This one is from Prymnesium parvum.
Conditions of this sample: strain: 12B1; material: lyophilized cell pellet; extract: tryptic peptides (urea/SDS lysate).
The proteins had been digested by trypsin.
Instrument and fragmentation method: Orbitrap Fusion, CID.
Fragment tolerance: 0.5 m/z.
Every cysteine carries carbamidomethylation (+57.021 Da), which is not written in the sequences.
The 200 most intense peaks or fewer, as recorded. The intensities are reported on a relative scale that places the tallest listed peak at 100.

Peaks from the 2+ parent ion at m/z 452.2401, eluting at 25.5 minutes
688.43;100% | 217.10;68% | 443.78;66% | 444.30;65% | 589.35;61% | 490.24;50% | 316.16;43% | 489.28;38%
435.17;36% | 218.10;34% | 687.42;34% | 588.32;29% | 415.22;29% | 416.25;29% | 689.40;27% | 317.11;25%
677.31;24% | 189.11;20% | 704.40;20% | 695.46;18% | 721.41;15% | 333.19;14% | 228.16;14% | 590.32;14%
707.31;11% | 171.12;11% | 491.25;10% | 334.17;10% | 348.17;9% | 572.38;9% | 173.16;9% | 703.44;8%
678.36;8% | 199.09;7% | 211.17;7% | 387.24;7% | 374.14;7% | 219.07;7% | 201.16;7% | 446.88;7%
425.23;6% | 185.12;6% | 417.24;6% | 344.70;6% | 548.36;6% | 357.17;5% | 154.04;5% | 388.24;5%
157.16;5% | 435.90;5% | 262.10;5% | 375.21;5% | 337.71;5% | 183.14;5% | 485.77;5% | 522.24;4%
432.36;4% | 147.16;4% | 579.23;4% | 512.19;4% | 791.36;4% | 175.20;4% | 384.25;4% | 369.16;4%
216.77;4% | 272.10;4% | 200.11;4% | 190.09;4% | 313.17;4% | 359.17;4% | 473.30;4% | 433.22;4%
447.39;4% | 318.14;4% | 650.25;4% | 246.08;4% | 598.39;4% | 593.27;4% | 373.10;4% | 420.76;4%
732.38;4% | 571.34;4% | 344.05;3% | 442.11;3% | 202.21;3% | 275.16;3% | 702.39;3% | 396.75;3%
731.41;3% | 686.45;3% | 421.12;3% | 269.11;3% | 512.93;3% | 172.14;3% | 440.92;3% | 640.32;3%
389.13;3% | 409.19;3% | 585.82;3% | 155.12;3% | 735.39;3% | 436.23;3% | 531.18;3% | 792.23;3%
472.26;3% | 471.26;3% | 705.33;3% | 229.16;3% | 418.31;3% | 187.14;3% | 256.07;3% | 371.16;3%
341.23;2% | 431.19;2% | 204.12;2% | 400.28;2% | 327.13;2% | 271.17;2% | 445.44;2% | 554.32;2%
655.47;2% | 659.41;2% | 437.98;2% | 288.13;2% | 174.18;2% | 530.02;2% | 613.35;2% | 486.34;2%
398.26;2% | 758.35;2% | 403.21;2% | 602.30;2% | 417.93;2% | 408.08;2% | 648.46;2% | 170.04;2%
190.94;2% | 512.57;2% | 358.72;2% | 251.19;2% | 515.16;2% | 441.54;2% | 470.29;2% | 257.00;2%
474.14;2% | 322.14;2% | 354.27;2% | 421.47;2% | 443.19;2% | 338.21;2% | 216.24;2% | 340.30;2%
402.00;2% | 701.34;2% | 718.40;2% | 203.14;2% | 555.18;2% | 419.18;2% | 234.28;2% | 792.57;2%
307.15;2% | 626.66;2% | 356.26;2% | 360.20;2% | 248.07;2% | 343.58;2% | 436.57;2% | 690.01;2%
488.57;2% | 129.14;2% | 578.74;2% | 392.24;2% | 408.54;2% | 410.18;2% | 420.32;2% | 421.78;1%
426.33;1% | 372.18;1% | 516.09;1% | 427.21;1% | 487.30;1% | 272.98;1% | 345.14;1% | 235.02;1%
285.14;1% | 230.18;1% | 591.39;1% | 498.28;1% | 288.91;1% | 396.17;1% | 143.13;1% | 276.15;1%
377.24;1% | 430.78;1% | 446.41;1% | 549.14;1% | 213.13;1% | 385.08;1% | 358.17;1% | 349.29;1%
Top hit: (ac)-GTLTGDVAK
Conf.: 98%
Formula: C38H66N10O15
Calculated monoisotopic mass: 902.4709 Da
Precursor error: -5.8 ppm
Share of listed intensity explained: 13%
Cleavages seen: 5 of 8
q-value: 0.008
Taxon: Prymnesium parvum
Measured neutral mass: 902.466 Da
Order taken from the database: G1-T2, D6-A8
Ions assigned: 147.16 [y1], 173.16 [a2], 217.10 [y4^2], 415.22 [b4], 471.26 [y5-H2O], 489.28 [y5], 572.38 [y6-H2O], 590.32 [y6], 591.39 [y6 13C], 703.44 [y7]